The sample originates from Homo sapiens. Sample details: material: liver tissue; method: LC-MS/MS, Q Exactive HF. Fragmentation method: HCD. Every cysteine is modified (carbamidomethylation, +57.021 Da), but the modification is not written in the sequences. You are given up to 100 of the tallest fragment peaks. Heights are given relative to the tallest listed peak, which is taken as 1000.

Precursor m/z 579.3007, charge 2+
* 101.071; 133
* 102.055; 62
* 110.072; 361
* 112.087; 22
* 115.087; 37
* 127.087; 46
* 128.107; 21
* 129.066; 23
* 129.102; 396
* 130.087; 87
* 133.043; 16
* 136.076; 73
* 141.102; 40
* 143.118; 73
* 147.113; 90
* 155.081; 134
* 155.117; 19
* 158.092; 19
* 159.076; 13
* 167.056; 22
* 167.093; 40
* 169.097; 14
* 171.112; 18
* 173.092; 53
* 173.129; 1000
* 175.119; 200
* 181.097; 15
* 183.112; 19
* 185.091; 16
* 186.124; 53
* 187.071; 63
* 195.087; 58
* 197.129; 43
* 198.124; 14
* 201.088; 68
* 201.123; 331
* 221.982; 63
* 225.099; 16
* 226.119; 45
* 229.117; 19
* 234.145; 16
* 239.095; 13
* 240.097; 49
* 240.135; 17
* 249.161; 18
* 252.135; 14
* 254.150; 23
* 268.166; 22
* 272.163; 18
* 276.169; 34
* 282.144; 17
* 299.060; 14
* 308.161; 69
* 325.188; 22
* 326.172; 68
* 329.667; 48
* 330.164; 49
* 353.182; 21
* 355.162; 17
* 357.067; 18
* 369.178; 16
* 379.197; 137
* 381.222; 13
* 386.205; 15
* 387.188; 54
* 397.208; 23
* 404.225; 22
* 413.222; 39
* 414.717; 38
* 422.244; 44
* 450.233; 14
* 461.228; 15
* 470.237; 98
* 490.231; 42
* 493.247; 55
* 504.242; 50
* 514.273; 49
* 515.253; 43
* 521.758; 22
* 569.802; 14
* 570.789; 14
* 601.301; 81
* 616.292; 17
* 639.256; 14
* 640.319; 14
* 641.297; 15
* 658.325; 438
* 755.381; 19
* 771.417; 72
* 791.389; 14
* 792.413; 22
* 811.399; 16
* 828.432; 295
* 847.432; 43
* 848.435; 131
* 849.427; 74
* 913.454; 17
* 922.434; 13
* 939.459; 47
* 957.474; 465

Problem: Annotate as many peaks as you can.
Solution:
- 175.119: y1
- 276.169: y2
- 413.222: y3
- 514.273: y4
- 601.301: y5
- 658.325: y6
- 329.667: y6^2
- 771.417: y7
- 386.205: y7^2
- 828.432: y8
- 414.717: y8^2
- 957.474: y9
- 201.123: b2
- 330.164: b3
- 387.188: b4
- 158.092: y1-NH3
- 640.319: y6-H2O
- 641.297: y6-NH3
- 811.399: y8-NH3
- 939.459: y9-H2O
- 470.237: y9-H2O^2
- 183.112: b2-H2O
- 369.178: b4-H2O
- 173.129: a2
- 570.789: parent-NH3^2
- 143.118: int. GI-CO
- 159.076: int. EG-CO
- 171.112: int. GI
- 187.071: int. EG
- 229.117: int. VE
- 102.055: immonium E
- 110.072: immonium H
- 112.087: immonium R-NH3

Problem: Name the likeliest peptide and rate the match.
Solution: TVEGIGSTHTR
Confidence in the match: 99%
Runners-up: none